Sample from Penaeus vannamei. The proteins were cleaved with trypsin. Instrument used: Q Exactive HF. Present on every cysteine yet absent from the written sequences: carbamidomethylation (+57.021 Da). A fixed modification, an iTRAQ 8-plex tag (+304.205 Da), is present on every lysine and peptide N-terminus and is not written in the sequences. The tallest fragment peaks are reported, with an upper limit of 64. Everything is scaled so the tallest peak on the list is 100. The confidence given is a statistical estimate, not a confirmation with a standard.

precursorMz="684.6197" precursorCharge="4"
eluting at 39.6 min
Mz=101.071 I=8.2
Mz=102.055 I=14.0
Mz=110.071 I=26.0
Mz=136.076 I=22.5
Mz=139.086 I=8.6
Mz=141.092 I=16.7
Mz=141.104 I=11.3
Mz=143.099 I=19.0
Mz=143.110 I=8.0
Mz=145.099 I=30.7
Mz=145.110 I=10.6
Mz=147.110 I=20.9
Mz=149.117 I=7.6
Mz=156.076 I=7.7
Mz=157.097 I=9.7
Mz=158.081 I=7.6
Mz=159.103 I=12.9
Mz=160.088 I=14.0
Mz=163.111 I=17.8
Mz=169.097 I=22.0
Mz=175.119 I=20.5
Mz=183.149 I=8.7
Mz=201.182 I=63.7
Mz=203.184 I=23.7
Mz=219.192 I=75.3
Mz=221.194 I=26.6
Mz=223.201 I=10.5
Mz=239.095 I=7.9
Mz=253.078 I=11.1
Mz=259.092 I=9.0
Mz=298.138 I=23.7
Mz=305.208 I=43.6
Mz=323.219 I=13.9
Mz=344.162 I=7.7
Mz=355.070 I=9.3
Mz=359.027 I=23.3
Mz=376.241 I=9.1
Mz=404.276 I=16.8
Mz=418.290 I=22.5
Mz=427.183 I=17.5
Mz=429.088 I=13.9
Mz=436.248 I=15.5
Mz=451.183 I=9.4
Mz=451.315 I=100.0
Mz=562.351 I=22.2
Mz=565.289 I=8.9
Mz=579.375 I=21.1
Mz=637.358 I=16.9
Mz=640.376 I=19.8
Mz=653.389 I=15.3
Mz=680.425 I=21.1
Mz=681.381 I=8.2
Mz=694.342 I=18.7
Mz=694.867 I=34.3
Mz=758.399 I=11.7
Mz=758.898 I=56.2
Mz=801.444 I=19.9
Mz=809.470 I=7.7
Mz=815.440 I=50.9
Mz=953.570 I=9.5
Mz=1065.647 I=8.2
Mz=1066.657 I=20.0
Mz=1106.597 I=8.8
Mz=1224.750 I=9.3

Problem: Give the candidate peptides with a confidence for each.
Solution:
  MEEFKDQLPAEETQK [firm]

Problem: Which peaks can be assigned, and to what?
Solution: immonium Q (101.071) | immonium E (102.055) | int(PAE) (298.138) | int(PAEE) (427.183) | b1 (436.248) | y1 (451.315) | y2-NH3 (562.351) | b2 (565.289) | y2 (579.375) | b5^2 (637.358) | y3 (680.425) | y12^3 (681.381) | b3 (694.342) | b6^2 (694.867) | b7^2 (758.898) | y4 (809.470) | b8^2 (815.440) | y7 (1106.597)

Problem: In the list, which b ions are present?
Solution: b1, b2, b3, b5, b6, b7 and b8.